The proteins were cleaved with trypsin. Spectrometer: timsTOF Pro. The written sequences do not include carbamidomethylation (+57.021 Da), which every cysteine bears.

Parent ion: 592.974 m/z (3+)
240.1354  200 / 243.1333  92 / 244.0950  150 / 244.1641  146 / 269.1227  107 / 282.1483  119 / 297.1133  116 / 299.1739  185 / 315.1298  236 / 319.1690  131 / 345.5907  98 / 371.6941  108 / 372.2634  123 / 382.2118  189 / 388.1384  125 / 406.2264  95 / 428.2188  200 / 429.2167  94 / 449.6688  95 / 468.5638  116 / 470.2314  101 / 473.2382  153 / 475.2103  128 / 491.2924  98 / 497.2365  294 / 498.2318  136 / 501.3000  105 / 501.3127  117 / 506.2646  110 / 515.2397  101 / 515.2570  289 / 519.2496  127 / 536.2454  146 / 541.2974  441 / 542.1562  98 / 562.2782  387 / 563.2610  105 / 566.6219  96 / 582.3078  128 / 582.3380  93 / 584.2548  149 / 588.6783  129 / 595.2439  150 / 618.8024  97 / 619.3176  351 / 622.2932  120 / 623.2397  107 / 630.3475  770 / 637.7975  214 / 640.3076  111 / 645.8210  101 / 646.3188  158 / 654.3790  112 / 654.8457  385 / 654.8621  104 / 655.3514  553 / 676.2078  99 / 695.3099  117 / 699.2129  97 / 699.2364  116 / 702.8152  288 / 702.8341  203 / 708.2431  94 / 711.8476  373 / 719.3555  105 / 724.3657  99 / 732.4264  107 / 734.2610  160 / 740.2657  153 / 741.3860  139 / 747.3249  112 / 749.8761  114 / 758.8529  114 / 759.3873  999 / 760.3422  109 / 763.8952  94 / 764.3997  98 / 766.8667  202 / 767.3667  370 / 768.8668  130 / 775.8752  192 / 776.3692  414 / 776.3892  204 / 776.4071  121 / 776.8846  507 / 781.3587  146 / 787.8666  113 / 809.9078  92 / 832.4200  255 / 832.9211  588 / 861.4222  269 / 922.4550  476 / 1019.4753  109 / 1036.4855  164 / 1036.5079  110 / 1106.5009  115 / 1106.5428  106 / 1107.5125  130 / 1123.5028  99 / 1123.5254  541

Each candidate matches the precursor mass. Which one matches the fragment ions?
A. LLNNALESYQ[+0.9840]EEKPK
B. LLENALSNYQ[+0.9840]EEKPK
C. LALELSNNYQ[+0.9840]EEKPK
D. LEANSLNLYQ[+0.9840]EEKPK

Answer: B
Matched fragment ions of the b and y series: 9 for A, 14 for B, 9 for C and 11 for D.

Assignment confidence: 99%
Marked peaks:
y2: 244.1641
int(ENA): 315.1298
y3: 372.2634
y4: 501.3000
b5: 541.2974
y10++: 618.8024
y5: 630.3475
y11-NH3++: 645.8210
y11-NH3++ isotope: 646.3188
b6: 654.3790
y12-NH3++: 702.8341
y6-H2O: 741.3860
b13-NH3++: 758.8529
y6: 759.3873
y13-H2O++: 766.8667
b13++: 767.3667
y13++: 775.8752
y14++: 832.4200
y7: 922.4550
y8-NH3: 1019.4753
y8: 1036.4855
y9-NH3: 1106.5009
y9-NH3 isotope: 1107.5125
y9: 1123.5254